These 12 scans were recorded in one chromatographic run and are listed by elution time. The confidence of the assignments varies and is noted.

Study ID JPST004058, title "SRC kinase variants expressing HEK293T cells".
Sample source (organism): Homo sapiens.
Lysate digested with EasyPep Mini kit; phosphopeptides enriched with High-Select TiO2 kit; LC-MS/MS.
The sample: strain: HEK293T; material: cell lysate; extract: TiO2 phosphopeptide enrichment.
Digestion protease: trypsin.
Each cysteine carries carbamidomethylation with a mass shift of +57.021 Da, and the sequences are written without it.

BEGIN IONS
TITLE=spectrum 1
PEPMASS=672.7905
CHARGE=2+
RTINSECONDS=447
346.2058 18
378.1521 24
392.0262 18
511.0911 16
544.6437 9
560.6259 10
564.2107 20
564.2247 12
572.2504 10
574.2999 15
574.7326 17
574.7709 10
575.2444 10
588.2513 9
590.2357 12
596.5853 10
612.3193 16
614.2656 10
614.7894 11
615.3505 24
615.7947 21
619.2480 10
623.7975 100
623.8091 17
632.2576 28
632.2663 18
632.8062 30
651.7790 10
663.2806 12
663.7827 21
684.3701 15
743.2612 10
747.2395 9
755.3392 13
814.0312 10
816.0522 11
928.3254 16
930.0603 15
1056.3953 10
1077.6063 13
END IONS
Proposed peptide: no peptide assigned

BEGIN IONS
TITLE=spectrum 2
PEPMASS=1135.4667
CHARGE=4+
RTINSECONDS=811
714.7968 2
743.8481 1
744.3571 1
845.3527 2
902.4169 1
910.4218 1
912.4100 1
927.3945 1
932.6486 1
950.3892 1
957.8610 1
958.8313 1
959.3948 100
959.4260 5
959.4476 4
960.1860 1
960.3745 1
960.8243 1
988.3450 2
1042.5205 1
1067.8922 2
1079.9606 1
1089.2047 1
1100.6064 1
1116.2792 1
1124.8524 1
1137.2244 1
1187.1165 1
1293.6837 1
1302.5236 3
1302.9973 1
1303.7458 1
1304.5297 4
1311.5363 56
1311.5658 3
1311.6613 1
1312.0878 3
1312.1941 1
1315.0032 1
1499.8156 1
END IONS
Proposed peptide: no confident match

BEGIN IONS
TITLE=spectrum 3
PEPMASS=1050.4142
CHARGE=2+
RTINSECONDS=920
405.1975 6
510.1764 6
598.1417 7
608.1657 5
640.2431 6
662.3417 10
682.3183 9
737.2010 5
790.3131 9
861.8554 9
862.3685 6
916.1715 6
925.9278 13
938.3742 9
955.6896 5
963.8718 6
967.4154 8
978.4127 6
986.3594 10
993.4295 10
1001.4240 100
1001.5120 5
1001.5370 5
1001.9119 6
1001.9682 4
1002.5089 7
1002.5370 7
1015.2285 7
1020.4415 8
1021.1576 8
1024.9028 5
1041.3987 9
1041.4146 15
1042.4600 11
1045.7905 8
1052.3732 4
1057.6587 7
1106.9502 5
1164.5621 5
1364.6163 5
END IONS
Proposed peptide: no confident match

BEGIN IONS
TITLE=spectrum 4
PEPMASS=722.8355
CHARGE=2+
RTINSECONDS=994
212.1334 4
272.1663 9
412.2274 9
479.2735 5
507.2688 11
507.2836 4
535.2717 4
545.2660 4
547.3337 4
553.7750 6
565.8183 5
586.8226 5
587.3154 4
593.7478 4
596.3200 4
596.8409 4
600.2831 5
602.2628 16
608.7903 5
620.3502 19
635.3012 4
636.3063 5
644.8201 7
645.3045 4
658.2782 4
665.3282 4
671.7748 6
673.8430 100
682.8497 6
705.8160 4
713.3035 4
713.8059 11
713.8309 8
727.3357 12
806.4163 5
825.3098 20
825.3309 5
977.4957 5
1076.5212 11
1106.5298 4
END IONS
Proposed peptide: [-17.0265]-QFYNKQS[+79.9663]TLPR - very weak / [-17.0265]-QFY[+79.9663]NKQSTLPR - very weak / [-17.0265]-QFYNKQST[+79.9663]LPR - very weak
The peaks do not settle the modification site.
Assignments, taking the likeliest candidate: {"precursor-H3PO4++": 673.84, "precursor-H2O++": 713.83, "y5-H2O": 635.30}

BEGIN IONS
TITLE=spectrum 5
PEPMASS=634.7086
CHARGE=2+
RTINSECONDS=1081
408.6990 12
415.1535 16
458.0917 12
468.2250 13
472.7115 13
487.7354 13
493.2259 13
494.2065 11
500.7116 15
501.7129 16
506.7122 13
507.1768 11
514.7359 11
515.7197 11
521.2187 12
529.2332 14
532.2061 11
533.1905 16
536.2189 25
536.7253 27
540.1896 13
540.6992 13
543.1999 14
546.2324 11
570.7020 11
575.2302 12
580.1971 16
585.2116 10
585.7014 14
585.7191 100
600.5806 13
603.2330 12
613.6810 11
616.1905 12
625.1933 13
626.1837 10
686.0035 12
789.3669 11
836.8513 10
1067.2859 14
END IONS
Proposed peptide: unknown

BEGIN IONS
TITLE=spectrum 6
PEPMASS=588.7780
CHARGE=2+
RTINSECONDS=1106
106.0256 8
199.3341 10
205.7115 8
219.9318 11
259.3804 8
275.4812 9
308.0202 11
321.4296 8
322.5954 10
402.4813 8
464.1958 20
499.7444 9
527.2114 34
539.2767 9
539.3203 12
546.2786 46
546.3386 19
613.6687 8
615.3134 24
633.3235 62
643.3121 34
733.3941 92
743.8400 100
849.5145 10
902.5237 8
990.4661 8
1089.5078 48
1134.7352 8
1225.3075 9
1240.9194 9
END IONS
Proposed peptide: unassigned

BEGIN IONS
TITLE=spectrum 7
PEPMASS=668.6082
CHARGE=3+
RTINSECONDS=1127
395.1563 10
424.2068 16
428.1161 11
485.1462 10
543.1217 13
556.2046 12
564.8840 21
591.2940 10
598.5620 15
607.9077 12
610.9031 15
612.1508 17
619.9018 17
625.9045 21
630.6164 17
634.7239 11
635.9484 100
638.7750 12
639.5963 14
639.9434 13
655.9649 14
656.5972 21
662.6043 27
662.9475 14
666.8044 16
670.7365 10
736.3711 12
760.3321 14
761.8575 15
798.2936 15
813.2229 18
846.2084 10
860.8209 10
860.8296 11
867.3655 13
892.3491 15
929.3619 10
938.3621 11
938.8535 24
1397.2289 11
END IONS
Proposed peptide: S[+79.9663]PYGSRS[+79.9663]PFEHSVEHK - weak / SPY[+79.9663]GSRS[+79.9663]PFEHSVEHK - very weak / S[+79.9663]PYGS[+79.9663]RSPFEHSVEHK - very weak / S[+79.9663]PY[+79.9663]GSRSPFEHSVEHK - very weak
The peaks do not settle the modification site.
Assignments, taking the likeliest candidate: {"precursor-H3PO4+++": 635.95, "precursor-H2O+++": 662.60, "y7-H2O++": 424.21, "y12++": 760.33, "y10++": 638.78, "y6": 736.37, "b3": 428.12, "b10++": 634.72, "b15++": 929.36, "b14++": 860.82, "b4": 485.15}

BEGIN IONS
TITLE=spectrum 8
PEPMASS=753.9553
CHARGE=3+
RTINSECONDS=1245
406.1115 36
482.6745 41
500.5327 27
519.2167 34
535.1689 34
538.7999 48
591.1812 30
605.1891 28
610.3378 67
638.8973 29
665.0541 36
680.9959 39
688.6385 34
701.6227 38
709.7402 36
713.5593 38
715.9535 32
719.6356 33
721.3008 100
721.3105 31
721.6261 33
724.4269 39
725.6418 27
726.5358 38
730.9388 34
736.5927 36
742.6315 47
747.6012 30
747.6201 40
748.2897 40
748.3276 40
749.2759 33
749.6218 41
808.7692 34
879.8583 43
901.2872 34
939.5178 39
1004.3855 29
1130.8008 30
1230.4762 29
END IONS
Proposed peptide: S[+79.9663]HTPSFTSCSSSHS[+79.9663]PPGPSR - very weak / SHT[+79.9663]PSFTSCSSSHS[+79.9663]PPGPSR - very weak / SHTPSFTSCSSS[+79.9663]HS[+79.9663]PPGPSR - very weak
The peaks do not settle the modification site.
Assignments, taking the likeliest candidate: {"precursor-H3PO4+++": 721.30, "y6": 610.34, "precursor-NH3+++": 748.29, "b3": 406.11}

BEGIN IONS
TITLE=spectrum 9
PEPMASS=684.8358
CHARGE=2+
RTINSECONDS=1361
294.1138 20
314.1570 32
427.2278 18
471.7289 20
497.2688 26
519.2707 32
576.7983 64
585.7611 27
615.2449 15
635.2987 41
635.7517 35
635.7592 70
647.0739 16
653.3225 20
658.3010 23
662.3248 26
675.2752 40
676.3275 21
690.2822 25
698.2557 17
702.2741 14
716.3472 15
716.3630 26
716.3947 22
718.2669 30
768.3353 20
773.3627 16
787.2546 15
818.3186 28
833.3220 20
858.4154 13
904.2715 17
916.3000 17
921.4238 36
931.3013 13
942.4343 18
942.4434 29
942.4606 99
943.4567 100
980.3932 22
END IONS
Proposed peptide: SEPIPESNDGPVK - weak
Assignments: {"y9 iso1": 943.46, "y9": 942.46, "y11++": 576.80, "b6-H2O": 635.30, "y10-H2O++": 519.27, "y5-H2O": 497.27, "y7": 716.36, "precursor-NH3++": 676.33, "b6": 653.32, "y9++": 471.73, "b4": 427.23}

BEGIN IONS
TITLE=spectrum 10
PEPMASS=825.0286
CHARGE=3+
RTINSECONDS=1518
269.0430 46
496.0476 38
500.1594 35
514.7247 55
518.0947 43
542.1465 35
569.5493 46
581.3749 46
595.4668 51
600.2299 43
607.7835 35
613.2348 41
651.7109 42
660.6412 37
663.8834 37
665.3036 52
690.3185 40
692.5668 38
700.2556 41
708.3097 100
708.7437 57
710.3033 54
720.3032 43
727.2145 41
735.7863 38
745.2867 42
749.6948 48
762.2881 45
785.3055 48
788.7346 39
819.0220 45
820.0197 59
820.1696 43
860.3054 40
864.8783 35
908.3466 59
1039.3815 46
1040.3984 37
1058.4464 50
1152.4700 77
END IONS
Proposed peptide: none found

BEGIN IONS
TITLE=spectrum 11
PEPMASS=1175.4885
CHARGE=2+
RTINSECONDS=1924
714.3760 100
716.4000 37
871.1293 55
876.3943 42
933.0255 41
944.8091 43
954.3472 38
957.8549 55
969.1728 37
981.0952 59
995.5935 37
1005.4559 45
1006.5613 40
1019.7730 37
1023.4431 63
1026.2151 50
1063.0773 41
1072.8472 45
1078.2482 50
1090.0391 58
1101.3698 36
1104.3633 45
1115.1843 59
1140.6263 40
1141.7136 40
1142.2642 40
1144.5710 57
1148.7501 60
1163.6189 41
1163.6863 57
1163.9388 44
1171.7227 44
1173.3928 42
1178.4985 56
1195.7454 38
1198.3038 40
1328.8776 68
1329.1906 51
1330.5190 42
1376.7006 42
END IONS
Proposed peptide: no confident match

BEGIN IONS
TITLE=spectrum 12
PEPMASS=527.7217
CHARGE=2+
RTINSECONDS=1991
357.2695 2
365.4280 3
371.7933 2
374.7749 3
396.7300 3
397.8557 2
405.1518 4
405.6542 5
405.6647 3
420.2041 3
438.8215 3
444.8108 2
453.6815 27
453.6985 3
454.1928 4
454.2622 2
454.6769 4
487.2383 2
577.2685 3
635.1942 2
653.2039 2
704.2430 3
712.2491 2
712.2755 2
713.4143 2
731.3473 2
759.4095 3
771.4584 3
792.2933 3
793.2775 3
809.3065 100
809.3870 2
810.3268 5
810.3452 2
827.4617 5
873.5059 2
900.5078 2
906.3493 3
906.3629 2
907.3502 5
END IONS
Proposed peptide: not identified